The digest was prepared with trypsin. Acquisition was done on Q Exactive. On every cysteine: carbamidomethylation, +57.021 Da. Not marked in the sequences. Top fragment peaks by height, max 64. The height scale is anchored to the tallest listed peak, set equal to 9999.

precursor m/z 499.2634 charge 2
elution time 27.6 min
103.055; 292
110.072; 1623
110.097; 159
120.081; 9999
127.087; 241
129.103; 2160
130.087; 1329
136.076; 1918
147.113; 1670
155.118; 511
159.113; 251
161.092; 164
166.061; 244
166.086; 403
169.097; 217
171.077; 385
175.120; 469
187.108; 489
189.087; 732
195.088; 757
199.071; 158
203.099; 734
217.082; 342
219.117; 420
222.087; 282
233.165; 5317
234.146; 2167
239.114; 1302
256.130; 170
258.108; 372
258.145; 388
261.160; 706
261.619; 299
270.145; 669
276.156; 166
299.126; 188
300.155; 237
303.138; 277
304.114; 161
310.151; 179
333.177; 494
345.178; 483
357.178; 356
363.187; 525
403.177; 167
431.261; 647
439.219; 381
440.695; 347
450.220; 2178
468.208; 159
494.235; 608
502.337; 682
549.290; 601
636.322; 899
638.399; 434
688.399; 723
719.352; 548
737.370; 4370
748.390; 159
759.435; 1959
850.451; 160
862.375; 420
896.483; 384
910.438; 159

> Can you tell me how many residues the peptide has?
Peptide length = 9 residues.

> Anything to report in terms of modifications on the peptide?
None.

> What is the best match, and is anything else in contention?
FITSVSESK
Match confidence: secure

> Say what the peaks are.
120.08 is Imm-F | 233.17 is a2 | 737.37 is y7 | 450.22 is y4 | 234.15 is y2 | 129.10 is y1-H2O | 147.11 is y1 | 130.09 is y1-NH3 | 636.32 is y6 | 189.09 is internal TS | 261.16 is b2 | 549.29 is y5 | 719.35 is y7-H2O | 363.19 is y3 | 187.11 is internal SV | 345.18 is y3-H2O | 171.08 is internal TS-H2O | 217.08 is internal SE | 159.11 is internal SV-CO | 169.10 is internal SV-H2O | 310.15 is y6-NH3 2+ | 161.09 is internal TS-CO | 304.11 is internal SES | 850.45 is y8 | 199.07 is internal SE-H2O